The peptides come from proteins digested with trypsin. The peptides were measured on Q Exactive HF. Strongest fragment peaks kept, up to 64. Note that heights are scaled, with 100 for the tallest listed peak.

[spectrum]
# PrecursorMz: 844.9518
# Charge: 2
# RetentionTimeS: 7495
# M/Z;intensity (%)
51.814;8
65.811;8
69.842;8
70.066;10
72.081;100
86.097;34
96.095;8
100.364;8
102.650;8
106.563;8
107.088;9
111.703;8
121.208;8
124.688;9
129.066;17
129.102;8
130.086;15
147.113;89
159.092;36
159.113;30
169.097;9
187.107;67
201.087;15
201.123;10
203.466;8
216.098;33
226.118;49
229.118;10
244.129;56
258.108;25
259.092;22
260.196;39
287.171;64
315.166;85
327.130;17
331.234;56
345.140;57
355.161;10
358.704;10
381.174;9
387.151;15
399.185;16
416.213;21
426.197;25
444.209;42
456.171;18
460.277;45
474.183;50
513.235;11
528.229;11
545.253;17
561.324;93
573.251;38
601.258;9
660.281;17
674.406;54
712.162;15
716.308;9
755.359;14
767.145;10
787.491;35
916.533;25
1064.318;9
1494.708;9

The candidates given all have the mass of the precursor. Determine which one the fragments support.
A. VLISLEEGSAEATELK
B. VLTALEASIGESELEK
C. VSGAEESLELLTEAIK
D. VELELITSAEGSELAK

VSGAEESLELLTEAIK, listed as C.

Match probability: 99%
What each peak is: 72.081 is imm. V; 86.097 is imm. L/I; 129.066 is internal GA; 129.102 is y1-H2O; 130.086 is y1-NH3; 147.113 is y1; 159.113 is a2; 169.097 is b2-H2O; 187.107 is b2; 201.087 is internal AE; 201.123 is internal SL; 216.098 is internal SGA; 226.118 is b3-H2O; 244.129 is b3; 258.108 is internal GAE; 259.092 is internal EE; 260.196 is y2; 287.171 is a4; 315.166 is b4; 331.234 is y3; 345.140 is internal SGAE; 387.151 is internal GAEE; 416.213 is a5; 426.197 is b5-H2O; 444.209 is b5; 460.277 is y4; 545.253 is a6; 561.324 is y5; 573.251 is b6; 660.281 is b7; 674.406 is y6; 755.359 is b8-H2O; 787.491 is y7; 916.533 is y8